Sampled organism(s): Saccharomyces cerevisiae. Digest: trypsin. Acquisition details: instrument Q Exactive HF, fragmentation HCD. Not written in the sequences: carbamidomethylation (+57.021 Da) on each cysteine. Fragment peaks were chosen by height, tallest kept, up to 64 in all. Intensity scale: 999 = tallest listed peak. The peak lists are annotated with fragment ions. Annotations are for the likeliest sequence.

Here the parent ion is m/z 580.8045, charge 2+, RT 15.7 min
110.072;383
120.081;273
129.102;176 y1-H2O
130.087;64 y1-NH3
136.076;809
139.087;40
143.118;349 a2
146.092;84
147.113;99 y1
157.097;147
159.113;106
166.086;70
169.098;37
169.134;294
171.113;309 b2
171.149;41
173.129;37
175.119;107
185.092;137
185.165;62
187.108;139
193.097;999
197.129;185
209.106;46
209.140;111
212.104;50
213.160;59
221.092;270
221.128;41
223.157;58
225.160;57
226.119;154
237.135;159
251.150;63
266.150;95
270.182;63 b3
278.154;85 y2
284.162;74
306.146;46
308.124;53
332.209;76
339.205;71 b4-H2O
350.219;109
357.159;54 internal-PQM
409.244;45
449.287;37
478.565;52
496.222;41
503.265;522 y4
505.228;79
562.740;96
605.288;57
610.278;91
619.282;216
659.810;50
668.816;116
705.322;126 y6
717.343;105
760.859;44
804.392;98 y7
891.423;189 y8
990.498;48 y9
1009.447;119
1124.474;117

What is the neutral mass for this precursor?
1159.594 Da [(m/z − 1.00728) × 2].

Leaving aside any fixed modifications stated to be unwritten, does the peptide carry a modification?
No, there is none to report.

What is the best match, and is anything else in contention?
1. GIVSVSDPQMK: high, 99%